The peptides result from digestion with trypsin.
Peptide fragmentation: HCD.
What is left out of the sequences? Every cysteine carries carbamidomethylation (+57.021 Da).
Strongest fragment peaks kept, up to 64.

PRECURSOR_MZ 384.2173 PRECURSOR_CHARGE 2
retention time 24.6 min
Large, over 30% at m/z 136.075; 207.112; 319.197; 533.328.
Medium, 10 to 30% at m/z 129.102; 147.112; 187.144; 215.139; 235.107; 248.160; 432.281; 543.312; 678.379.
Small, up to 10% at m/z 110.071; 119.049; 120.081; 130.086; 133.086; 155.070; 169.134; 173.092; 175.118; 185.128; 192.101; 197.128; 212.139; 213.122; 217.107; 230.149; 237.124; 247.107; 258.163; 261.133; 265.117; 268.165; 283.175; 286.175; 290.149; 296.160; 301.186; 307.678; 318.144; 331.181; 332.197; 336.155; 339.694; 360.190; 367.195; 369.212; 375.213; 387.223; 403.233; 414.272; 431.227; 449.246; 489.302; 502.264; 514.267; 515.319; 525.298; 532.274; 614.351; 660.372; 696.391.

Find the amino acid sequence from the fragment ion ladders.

The precursor ion at m/z 384.2173 carries charge 2+, so its neutral mass is 766.420 Da.

y series read C-terminus first; origin at water plus a proton (19.018):
y1 147.112: +128.094 = K
y2 248.160: +101.048 = T
y3 319.197: +71.037 = A
y4 432.281: +113.084 = L/I
y5 533.328: +101.047 = T
y6 696.391: +163.063 = Y
What remains between the final y ion and the whole peptide (MH+)? 71.04 = A

b ladder, read from the N-terminal end, beginning with a proton (1.007):
b2 235.107: +234.100 = tentatively A + Y, or F + S, or H + P, order unknown
b3 336.155: +101.048 = T

The peptide AYTLATK is the match, with a theoretical mass of 766.423 Da. Note that the steps do not separate L from I.

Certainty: confident
Fragment ions: y1-H2O 129.102 | y1-NH3 130.086 | immonium Y 136.075 | y1 147.112 | int. AT 173.092 | int. LA 185.128 | int. TL-CO 187.144 | int. TL-H2O 197.128 | a2 207.112 | int. TL 215.139 | y2-H2O 230.149 | b2 235.107 | int. YT-CO 237.124 | int. YT-H2O 247.107 | y2 248.160 | y5-H2O(2+) 258.163 | int. YT 265.117 | int. TLA-H2O 268.165 | int. TLA 286.175 | y3-H2O 301.186 | b3-H2O 318.144 | y3 319.197 | b3 336.155 | y6-H2O(2+) 339.694 | p-H2O(2+) 375.213 | int. TLAT 387.223 | y4-H2O 414.272 | b4-H2O 431.227 | y4 432.281 | b5-H2O 502.264 | y5-H2O 515.319 | y5 533.328 | y6-H2O 678.379 | y6 696.391